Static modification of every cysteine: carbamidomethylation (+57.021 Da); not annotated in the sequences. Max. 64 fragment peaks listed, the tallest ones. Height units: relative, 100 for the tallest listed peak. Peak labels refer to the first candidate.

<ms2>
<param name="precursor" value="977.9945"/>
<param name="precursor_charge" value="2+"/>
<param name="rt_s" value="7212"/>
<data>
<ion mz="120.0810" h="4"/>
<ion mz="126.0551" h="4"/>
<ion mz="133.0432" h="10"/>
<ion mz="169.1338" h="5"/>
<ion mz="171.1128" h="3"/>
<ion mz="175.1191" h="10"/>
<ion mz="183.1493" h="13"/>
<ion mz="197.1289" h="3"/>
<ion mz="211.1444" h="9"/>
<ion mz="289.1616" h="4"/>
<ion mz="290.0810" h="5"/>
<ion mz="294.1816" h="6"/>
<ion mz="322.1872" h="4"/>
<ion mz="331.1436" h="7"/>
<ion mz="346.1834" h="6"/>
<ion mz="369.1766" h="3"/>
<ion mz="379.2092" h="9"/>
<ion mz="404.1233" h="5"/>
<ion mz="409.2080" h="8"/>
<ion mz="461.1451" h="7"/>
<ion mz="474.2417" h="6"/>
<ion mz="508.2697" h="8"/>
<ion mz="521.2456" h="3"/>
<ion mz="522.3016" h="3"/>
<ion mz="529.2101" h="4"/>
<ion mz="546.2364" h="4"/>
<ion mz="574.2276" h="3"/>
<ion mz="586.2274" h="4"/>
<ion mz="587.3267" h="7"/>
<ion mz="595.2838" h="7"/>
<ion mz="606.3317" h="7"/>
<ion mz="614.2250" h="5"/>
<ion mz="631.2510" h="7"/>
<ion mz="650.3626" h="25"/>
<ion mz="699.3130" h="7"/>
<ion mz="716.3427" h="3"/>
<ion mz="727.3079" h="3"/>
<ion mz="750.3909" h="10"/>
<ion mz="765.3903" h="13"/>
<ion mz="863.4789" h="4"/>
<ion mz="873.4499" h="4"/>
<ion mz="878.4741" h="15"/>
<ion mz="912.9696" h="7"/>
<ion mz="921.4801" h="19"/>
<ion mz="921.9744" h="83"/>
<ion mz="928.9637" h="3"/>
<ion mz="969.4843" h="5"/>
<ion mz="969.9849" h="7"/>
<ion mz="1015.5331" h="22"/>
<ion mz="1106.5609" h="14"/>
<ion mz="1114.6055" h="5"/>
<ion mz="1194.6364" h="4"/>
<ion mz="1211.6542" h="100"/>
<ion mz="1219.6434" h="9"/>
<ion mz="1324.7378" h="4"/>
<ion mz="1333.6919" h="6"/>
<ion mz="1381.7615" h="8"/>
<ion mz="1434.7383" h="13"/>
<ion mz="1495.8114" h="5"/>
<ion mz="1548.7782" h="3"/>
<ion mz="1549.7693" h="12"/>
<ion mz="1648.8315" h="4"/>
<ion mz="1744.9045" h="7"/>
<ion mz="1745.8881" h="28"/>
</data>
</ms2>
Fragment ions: y1 +R (175.1191) | y2 +F (322.1872) | y4 +SI (522.3016) | y5 +Q (650.3626) | y6 +D (765.3903) | y7 +L (878.4741) | y8 +H (1015.5331) | y8++ (508.2697) | y9 +V (1114.6055) | y10 +P (1211.6542) | y10++ (606.3317) | y11 +L (1324.7378) | y12 +G (1381.7615) | y13 +N (1495.8114) | b2 +VA (171.1128) | b3 +C (331.1436) | b5 +EN (574.2276) | b6 +G (631.2510) | y10-NH3 (1194.6364) | b6-NH3 (614.2250) | b7-NH3 (727.3079) | a5 (546.2364) | precursor-NH3++ (969.4843) | int PV-CO (169.1338) | int LP-CO (183.1493) | int PV (197.1289) | int LP (211.1444) | int CE (290.0810) | int CEN (404.1233) | int CENG (461.1451) | imm F (120.0810) | imm C(cam) (133.0432) | precursor-NH3++ 13C (969.9849)
Peptide candidates:
1. VACENGLPVHLDQSIFR, probability 99%
Modified residues: only the fixed ones | Elemental formula: C85H135N25O26S | Precursor error: +0.7 ppm | Share of listed intensity explained: 52% | Cleavages seen: 14 of 16 | Protein match: Angiogenin (ANG, P03950) | Precursor neutral mass: 1953.974 Da | Order not fixed by the main ion series: V1-A2, S14-I15

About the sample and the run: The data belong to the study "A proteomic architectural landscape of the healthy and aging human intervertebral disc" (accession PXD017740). Species sampled: Homo sapiens. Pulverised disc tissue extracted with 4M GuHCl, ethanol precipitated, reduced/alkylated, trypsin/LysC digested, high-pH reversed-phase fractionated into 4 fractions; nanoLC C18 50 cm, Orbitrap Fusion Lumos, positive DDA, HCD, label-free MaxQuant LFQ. Recorded for this sample: material: intervertebral disc; extract: 4M guanidine hydrochloride extract, tryptic peptides; fraction: high pH reversed-phase fraction 2. Enzymatic digestion was performed using trypsin. These are HCD spectra acquired on Orbitrap Fusion Lumos.